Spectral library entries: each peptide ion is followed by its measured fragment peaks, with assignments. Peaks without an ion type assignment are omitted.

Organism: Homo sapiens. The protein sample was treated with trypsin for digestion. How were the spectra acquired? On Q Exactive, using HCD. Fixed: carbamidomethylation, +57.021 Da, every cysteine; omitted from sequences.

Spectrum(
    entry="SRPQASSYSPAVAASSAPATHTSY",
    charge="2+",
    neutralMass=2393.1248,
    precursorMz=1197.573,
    peak_list=[(110.071, 22, "imm H"), (227.113, 12, "b2-NH3"), (239.113, 24, "int TH"), (244.140, 12, "b2"), (270.144, 5, "int PAT"), (340.161, 5, "int THT"), (407.203, 9, "int PATH"), (489.208, 16, "y4-H2O"), (507.219, 39, "y4"), (590.255, 9, "y5-H2O"), (595.282, 6, "int PATHTS"), (608.265, 21, "y5"), (651.823, 9, "b13^2"), (687.342, 7, "b14^2"), (758.344, 21, "y7-H2O"), (776.355, 100, "y7"), (847.393, 17, "y8"), (877.415, 12, "b8"), (934.424, 13, "y9"), (936.449, 7, "a9"), (964.445, 30, "b9"), (1003.984, 16, "b21-H2O^2"), (1012.991, 23, "b21^2"), (1021.455, 18, "y10"), (1054.509, 11, "b22-H2O^2"), (1063.514, 36, "b22^2"), (1092.493, 16, "y11"), (1098.026, 16, "b23-H2O^2"), (1107.030, 18, "b23^2"), (1132.535, 14, "b11"), (1163.530, 23, "y12"), (1188.561, 57, "parent-H2O^2"), (1203.607, 15, "a12"), (1231.604, 36, "b12"), (1262.598, 6, "y13"), (1302.642, 22, "b13"), (1345.684, 8, "a14"), (1373.682, 25, "b14"), (1430.690, 17, "y15"), (1460.706, 13, "b15"), (1517.717, 7, "y16"), (1519.737, 6, "a16"), (1547.744, 16, "b16"), (1590.783, 32, "a17"), (1618.778, 92, "b17"), (1758.873, 6, "a19"), (1786.868, 18, "b19"), (1859.929, 6, "a20"), (1869.918, 6, "b20-H2O"), (1870.918, 8, "b20-H2O iso1"), (1887.919, 21, "b20")]
)
Chance of being right: 0.99

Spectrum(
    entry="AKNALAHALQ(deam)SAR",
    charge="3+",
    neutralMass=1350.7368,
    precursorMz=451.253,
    peak_list=[(110.071, 65, "imm H"), (158.092, 23, "y1-NH3"), (175.119, 57, "y1"), (183.113, 8, "b2-NH3"), (200.139, 22, "b2"), (299.171, 24, "int NAL"), (333.188, 19, "y3"), (353.703, 15, "b7^2"), (392.209, 49, "y7^2"), (427.573, 17, "y12^3"), (427.727, 19, "y8^2"), (462.229, 35, "y4"), (484.270, 18, "y9^2"), (519.788, 24, "y10^2"), (568.297, 11, "y11-NH3^2"), (569.340, 10, "b6"), (575.313, 71, "y5"), (576.808, 45, "y11^2"), (646.350, 100, "y6"), (783.408, 55, "y7"), (854.445, 56, "y8"), (967.531, 12, "y9")]
)
Chance of being right: 0.99

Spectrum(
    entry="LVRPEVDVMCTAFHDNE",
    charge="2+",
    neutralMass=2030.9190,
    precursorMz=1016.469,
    peak_list=[(110.072, 62, "imm H"), (120.081, 11, "imm F"), (185.164, 4, "a2"), (253.093, 18, "int HD"), (285.133, 10, "int FH"), (369.260, 23, "b3"), (400.160, 6, "int FHD"), (496.177, 6, "y4-H2O"), (497.160, 5, "y4-NH3"), (514.188, 71, "y4"), (595.356, 6, "b5"), (661.258, 23, "y5"), (677.331, 4, "b12-H2O^2"), (732.286, 12, "y6"), (809.451, 44, "b7"), (828.404, 27, "b14^2"), (833.340, 5, "y7"), (876.913, 4, "b15-H2O^2"), (885.918, 72, "b15^2"), (908.512, 14, "b8"), (942.942, 29, "b16^2"), (993.363, 6, "y8"), (1007.448, 19, "parent-H2O^2"), (1007.952, 45, "parent-NH3^2"), (1039.560, 21, "b9"), (1124.402, 6, "y9"), (1171.587, 4, "a10"), (1199.579, 11, "b10"), (1223.477, 12, "y10"), (1272.641, 4, "a11"), (1300.640, 18, "b11"), (1371.675, 47, "b12"), (1490.750, 45, "a13"), (1518.742, 100, "b13"), (1663.660, 12, "y14")]
)
Chance of being right: 0.99

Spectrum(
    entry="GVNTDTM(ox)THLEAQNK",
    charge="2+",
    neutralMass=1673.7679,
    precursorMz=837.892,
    peak_list=[(129.102, 100, "a2"), (130.086, 6, "y1-NH3"), (147.112, 26, "y1"), (157.097, 31, "b2"), (188.102, 11, "int NT-CO"), (216.098, 26, "int NT"), (243.145, 5, "a3"), (244.129, 14, "y2-NH3"), (261.155, 56, "y2"), (271.140, 24, "b3"), (331.124, 11, "int NTD"), (354.176, 7, "b4-H2O"), (372.188, 25, "b4"), (389.213, 16, "y3"), (460.251, 50, "y4"), (562.786, 5, "y10-CH4SO^2"), (589.293, 32, "y5"), (594.784, 16, "y10^2"), (652.302, 6, "y11^2"), (670.824, 14, "y12-CH4SO^2"), (693.819, 7, "y12-H2O^2"), (702.377, 29, "y6"), (702.822, 11, "y12^2"), (727.843, 24, "y13-CH4SO^2"), (750.838, 5, "y13-H2O^2"), (751.334, 13, "y13-NH3^2"), (759.845, 32, "y13^2"), (805.890, 76, "parent-CH4SO^2"), (829.380, 31, "parent-NH3^2"), (940.482, 32, "y8"), (973.404, 9, "b9"), (1022.487, 6, "b10-CH4SO"), (1023.516, 18, "y9-CH4SO"), (1086.491, 6, "b10"), (1087.510, 18, "y9"), (1124.560, 17, "y10-CH4SO"), (1151.533, 12, "b11-CH4SO"), (1188.563, 26, "y10"), (1222.566, 11, "b12-CH4SO"), (1239.594, 24, "y11-CH4SO"), (1286.567, 17, "b12"), (1303.587, 18, "y11"), (1340.642, 7, "y12-CH4SO"), (1404.630, 11, "y12"), (1414.616, 11, "b13")]
)
Chance of being right: 0.99